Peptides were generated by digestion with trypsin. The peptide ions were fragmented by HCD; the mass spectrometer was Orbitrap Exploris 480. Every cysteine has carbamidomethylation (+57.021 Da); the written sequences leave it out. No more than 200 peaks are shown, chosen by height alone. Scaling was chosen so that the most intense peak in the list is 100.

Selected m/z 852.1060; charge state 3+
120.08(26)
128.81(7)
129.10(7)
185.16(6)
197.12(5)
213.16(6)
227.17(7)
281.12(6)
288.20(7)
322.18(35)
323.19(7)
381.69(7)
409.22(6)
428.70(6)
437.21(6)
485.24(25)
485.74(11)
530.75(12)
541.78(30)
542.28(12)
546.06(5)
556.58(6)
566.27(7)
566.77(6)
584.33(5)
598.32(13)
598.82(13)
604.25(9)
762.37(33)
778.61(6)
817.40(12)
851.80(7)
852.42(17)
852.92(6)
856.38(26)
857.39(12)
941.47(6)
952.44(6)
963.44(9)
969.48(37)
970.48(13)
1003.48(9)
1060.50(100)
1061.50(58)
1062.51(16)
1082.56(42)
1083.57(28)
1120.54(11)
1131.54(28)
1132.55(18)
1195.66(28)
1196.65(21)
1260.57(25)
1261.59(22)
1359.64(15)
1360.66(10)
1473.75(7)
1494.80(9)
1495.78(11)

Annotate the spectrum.
y2: 322.18
y3: 437.21
y6: 762.37
y6²⁺: 381.69
y8: 963.44
y9: 1060.50
y9²⁺: 530.75
y10: 1131.54
y10²⁺: 566.27
y11: 1260.57
y12: 1359.64
b4: 409.22
b8: 856.38
b8²⁺: 428.70
b9: 969.48
b9²⁺: 485.24
b10: 1082.56
b10²⁺: 541.78
b11: 1195.66
b11²⁺: 598.32
b14: 1494.80
b9-NH3: 952.44
a9: 941.47
internal-IV-CO: 185.16
internal-IV: 213.16
internal-LL: 227.17
immonium F: 120.08
y2 isotope: 323.19
b9²⁺ isotope: 485.74
b10²⁺ isotope: 542.28
y10²⁺ isotope: 566.77
b11²⁺ isotope: 598.82
b8 isotope: 857.39
b9 isotope: 970.48
y9 isotope: 1061.50
y9 2nd isotope: 1062.51
b10 isotope: 1083.57
y10 isotope: 1132.55

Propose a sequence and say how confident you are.
HTGIGFDQLLIVEAPSNPEVDFR (99%)